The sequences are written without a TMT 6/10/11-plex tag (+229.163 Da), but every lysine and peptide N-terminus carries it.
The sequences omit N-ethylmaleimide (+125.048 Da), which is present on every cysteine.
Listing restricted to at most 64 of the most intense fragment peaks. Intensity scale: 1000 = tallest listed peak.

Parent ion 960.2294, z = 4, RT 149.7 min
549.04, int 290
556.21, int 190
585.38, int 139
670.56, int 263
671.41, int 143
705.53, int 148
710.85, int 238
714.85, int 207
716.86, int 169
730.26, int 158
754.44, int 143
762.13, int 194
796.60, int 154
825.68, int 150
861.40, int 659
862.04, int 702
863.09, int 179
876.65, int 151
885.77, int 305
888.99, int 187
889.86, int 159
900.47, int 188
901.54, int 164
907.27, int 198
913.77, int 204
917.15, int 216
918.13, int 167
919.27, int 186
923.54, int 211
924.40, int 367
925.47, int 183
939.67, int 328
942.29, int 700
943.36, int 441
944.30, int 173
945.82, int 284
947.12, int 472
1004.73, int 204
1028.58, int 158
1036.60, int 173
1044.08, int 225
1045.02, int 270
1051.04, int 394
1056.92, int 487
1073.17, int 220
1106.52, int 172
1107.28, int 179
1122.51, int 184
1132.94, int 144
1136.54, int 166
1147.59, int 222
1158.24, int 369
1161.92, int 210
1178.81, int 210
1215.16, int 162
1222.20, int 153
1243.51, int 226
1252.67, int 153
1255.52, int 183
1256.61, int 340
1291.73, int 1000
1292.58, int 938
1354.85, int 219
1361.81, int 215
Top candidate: unassigned
Measured neutral mass: 3836.888 Da

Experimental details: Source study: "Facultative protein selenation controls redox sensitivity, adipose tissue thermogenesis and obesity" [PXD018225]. This one is from Mus musculus. The protease used was trypsin. Which instrument and fragmentation? LTQ Orbitrap Velos and CID. MS2 resolution: low (0.5 m/z tolerance).